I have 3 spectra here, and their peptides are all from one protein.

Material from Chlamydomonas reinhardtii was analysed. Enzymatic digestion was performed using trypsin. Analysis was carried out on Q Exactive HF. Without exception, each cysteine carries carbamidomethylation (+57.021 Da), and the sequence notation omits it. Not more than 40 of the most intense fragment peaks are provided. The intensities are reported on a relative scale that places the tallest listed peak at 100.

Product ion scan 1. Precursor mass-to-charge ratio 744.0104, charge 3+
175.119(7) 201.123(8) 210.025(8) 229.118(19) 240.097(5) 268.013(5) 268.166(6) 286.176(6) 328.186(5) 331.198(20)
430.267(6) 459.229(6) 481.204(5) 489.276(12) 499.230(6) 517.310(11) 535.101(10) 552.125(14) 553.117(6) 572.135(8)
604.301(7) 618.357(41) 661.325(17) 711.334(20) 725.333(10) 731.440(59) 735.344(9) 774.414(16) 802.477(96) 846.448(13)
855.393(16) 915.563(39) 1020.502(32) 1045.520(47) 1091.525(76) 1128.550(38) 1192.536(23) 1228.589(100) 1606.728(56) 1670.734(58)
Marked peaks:
1670.734 → y15
1045.520 → y10
229.118 → b2
661.325 → y6
774.414 → y7
489.276 → y4
201.123 → a2
604.301 → y5
175.119 → y1
459.229 → b4
328.186 → b3
First choice: VEVMTPEDHM[+15.9949]GDVIGDLNSR [high, 95%]; alternatively VEVM[+15.9949]TPEDHMGDVIGDLNSR [very low, 5%]
The doubt is over which residue is modified.

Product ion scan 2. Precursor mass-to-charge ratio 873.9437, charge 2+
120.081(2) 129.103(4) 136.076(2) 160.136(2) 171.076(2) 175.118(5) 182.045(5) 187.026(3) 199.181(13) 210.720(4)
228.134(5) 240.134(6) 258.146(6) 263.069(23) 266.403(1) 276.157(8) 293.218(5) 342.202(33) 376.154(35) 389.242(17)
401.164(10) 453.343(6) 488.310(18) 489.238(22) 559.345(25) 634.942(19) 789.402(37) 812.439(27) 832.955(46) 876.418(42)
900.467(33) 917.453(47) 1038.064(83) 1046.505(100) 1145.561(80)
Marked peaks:
1046.505 → y9
1145.561 → y10
917.453 → y8
789.402 → y7
376.154 → internal IDM[+15.9949]
342.202 → b3
559.345 → y5
263.069 → internal DM[+15.9949]
489.238 → b4
488.310 → y4
389.242 → y3
199.181 → a2
276.157 → y2
258.146 → y2-H2O
129.103 → y1-H2O
First choice: LIDM[+15.9949]IVEQDDAVLEK [very high, 99%]

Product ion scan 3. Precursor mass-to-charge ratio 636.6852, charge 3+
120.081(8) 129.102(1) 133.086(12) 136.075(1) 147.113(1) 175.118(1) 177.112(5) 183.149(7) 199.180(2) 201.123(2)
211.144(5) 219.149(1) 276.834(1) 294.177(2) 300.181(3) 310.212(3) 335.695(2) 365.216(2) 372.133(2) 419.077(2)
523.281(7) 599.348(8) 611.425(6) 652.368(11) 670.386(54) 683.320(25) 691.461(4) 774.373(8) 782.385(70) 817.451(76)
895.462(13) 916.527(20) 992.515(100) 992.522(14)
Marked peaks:
817.451 → b8
782.385 → y7
670.386 → b7
683.320 → y6
916.527 → b9
992.522 → y9
895.462 → y8
652.368 → b7-H2O
120.081 → Imm-F
599.348 → b6
183.149 → internal PI-CO
523.281 → y5
211.144 → internal PI
300.181 → b6^2
310.212 → internal VPI
294.177 → y2
335.695 → b7^2
365.216 → y3
129.102 → y1-H2O
147.113 → y1
First choice: KGTIAQAFVPIVCGTAFK [very high, 99%]

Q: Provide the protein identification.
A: Elongation factor G, chloroplastic (CHLRE_02g076250v5, A0A2K3E076).

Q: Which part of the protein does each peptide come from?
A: LIDMIVEQDDAVLEK (293-307), KGTIAQAFVPIVCGTAFK (325-342), VEVMTPEDHMGDVIGDLNSR (686-705).

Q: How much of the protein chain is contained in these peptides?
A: 53 of 776 residues (7%).